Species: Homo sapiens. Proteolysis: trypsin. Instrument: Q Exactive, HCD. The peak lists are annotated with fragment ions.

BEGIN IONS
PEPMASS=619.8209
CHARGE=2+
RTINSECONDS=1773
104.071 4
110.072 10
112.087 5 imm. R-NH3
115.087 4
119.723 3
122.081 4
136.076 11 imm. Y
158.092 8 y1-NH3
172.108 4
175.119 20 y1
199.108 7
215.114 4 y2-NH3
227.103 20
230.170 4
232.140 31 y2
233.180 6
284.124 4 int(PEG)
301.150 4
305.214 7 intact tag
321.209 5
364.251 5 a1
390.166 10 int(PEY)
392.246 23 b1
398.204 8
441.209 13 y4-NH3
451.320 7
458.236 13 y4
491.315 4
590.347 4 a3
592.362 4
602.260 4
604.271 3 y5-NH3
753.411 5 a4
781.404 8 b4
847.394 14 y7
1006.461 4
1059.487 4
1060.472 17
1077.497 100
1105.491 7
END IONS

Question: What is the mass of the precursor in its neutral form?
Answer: 1237.627 Da, calculated as (m/z − 1.00728) × 2.

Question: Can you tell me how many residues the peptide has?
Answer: Its length is 8 residues.

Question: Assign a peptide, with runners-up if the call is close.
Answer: [TMTpro]-SPEYPEGR (prob. 0.95)

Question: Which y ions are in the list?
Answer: y1, y2, y4 and y7.

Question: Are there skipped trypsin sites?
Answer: None were missed.

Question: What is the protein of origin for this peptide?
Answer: Acetyl-CoA carboxylase 1 (ACACA, Q13085), residues 1668 to 1675.